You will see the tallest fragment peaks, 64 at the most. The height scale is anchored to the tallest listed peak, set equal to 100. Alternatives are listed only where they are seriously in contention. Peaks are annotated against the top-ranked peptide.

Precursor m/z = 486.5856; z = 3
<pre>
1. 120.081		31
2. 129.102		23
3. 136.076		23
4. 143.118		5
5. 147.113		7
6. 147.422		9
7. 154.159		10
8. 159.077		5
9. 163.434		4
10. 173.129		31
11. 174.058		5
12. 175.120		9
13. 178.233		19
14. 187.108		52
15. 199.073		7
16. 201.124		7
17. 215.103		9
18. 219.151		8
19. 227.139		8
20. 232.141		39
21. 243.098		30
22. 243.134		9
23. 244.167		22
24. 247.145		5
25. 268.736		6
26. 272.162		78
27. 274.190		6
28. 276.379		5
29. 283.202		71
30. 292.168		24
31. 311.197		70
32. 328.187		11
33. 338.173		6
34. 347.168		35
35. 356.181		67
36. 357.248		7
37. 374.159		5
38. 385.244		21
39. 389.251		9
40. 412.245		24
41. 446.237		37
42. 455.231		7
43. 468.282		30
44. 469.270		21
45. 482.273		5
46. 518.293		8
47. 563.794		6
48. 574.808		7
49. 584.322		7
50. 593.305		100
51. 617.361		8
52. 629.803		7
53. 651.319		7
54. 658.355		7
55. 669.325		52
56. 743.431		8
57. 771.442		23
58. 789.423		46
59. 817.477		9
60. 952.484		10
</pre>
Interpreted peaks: y1 +R = 175.120 | y2 +G = 232.141 | y3 +D = 347.168 | y4 +V = 446.237 | y5 +F = 593.305 | y7 +PV = 789.423 | y8 +Y = 952.484 | b2 +DV = 215.103 | b5 +YKY = 669.325 | b5-H2O = 651.319 | a2 = 187.108 | int. YKY = 455.231 | immonium F = 120.081 | immonium Y = 136.076
ID: DVYKYPVFVDGR
Est. probability: 99%
Also possible: none
Modifications: none
Elemental formula: C69H100N16O19
Mass error: -0.1 ppm
Bonds covered: 8 of 11
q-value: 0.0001
Neutral mass: 1456.735 Da
Order not shown by the fragments: D1-V2, Y3-K4, P6-V7

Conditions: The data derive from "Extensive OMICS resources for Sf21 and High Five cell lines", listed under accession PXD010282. Species in the dataset: Spodoptera frugiperda and Trichoplusia ni. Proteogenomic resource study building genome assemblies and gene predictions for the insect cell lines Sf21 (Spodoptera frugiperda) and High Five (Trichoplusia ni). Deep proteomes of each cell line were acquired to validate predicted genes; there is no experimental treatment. Conditions of this sample: strain: High Five; material: cells; extract: tryptic peptides, high pH reversed-phase prefractionated; method: MaxQuant Andromeda peak list, HCD FTMS. Proteolytic enzyme: trypsin. Where isotope peaks gave a fragment's charge, it was converted to its singly charged m/z.